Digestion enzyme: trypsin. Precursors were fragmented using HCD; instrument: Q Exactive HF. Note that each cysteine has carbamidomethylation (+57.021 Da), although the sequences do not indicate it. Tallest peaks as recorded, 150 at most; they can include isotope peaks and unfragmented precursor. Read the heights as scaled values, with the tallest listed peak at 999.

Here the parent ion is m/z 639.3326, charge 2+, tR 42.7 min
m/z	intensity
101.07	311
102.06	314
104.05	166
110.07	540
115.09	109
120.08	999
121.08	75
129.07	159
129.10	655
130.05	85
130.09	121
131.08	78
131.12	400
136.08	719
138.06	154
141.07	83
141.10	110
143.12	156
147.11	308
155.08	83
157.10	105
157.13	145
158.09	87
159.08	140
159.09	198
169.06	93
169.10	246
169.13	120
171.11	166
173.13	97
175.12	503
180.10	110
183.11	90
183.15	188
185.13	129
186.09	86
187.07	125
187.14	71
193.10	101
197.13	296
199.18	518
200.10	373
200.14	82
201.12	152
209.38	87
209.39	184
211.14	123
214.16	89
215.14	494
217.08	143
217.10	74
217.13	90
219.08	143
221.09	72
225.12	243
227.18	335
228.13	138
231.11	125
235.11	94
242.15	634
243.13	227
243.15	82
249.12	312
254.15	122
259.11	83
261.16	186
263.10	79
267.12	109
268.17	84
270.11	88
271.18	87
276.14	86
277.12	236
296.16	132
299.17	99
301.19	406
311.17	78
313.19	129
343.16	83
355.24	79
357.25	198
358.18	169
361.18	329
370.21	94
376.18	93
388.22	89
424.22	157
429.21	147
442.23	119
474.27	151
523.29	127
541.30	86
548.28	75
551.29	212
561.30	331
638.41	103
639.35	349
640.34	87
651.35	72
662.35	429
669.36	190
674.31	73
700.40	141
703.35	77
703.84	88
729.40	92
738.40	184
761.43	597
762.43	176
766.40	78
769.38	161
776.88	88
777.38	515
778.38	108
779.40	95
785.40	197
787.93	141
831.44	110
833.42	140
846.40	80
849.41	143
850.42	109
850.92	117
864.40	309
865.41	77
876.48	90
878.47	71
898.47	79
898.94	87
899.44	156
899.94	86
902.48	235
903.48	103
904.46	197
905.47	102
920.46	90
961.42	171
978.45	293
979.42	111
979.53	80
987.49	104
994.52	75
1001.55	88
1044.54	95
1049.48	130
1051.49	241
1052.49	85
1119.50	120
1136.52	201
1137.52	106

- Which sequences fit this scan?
  EFVAMLQASPGK (very strong)

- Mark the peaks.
  147.11 y1 +K, 301.19 y3 +PG, 388.22 y4 +S, 700.40 y7 +LQA, 831.44 y8 +M, 902.48 y9 +A, 1001.55 y10 +V, 277.12 b2 +EF, 376.18 b3 +V, 129.10 y1-H2O, 130.09 y1-NH3, 370.21 y4-H2O, 442.23 y5-NH3, 259.11 b2-H2O, 358.18 b3-H2O, 429.21 b4-H2O, 102.06 a1, 249.12 a2, 101.07 imm. Q, 104.05 imm. M, 120.08 imm. F, 121.08 imm. F isotope, 903.48 y9 isotope

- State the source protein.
  Probable extra-cytoplasmic solute receptor (H16_A1360, Q0KBX3), residues 151 to 162 (not unique: other genes encoding it, 1).

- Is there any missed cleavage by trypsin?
  Zero.